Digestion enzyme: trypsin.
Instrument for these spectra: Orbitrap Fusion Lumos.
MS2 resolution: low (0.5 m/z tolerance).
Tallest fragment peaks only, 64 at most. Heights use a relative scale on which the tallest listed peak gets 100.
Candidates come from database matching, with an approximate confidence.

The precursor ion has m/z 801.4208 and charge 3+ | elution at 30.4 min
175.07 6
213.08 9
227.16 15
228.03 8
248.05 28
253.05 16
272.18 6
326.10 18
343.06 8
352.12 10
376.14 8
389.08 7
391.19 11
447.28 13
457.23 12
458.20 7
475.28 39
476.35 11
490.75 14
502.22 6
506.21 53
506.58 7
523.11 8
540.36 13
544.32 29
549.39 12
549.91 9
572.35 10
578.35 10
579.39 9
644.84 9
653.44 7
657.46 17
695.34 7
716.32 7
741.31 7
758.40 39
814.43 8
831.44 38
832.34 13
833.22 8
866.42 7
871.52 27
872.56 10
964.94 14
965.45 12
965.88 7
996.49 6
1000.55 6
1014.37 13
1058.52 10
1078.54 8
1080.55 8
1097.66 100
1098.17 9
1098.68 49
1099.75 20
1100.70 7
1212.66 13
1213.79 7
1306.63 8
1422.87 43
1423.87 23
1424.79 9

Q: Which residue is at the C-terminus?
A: R, that is, arginine.

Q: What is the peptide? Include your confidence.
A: SC(+57.02)KVPGVHDPLDPELTILQQR (99%)

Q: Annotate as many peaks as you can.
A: 175.07 = y1+ +R, 544.32 = y4+ +LQQ, 657.46 = y5+ +I, 758.40 = y6+ +T, 871.52 = y7+ +L, 1000.55 = y8+ +E, 1097.66 = y9+ +P, 1212.66 = y10+ +D, 1422.87 = y12+ +PL, 964.94 = y17++, 1014.37 = y18++ +V, 1078.54 = y19++ +K, 248.05 = b2+ +SC(+57.02), 376.14 = b3+ +K, 475.28 = b4+ +V, 572.35 = b5+ +P, 490.75 = b9++, 653.44 = b12++ +PLD, 1080.55 = y9-NH3+, 457.23 = b4-H2O+, 447.28 = a4+, 549.39 = y9++ or b15+++, 476.35 = b4+ isotope, 872.56 = y7+ isotope, 1213.79 = y10+ isotope, 1423.87 = y12+ isotope